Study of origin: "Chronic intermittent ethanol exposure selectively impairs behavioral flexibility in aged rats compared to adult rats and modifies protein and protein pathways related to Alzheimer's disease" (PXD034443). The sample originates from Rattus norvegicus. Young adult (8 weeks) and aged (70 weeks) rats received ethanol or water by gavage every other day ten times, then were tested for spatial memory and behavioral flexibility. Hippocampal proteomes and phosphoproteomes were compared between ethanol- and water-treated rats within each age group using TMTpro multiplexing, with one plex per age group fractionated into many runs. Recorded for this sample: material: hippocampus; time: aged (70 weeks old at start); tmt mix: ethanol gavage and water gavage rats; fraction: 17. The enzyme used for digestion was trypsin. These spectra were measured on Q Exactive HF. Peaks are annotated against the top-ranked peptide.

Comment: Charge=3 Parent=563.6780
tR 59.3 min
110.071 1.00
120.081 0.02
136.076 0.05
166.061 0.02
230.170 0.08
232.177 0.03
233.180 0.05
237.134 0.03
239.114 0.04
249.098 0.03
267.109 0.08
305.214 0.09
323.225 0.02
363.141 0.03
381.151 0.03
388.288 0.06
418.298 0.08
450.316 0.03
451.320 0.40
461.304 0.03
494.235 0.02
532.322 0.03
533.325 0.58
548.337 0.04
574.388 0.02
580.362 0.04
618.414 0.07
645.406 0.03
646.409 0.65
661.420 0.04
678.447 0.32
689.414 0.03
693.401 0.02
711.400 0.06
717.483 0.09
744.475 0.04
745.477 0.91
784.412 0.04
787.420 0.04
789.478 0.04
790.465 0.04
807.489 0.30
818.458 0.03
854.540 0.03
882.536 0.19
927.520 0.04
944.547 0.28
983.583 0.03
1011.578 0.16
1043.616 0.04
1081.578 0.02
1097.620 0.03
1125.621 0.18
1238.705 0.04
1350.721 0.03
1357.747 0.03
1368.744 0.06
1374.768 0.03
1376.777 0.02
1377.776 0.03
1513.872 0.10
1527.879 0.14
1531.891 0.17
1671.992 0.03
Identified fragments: y1 +K[+304.2071] 451.320, y3 +NL 678.447, y4 +E 807.489, y5 +H 944.547, y6 +V 1043.616, b1 +[+304.2071]-L 418.298, b2 +D 533.325, b3 +I 646.409, b4 +V 745.477, b5 +H 882.536, b6 +E 1011.578, b7 +N 1125.621, b8 +L 1238.705, y3-NH3 661.420, y4-H2O 789.478, y4-NH3 790.465, y5-NH3 927.520, a3 618.414, a4 717.483, a5 854.540, a6 983.583, a7 1097.620, int. VH 237.134, int. HE-CO 239.114, int. HE-H2O 249.098, int. HE 267.109, int. HEN-H2O 363.141, int. HEN 381.151, int. HENL 494.235, H immonium 110.071, whole tag 305.214
Plausible peptides:
#1 [+304.2071]-LDIVHENLK[+304.2071] (99%)
Modified residues: a TMTpro tag on the N-terminus and a TMTpro tag on K9
Precursor mass error: +0.2 ppm
Matched intensity: 80%
From protein: Cyclin-dependent kinase 17 (Cdk17, O35831)
Residues: 94-102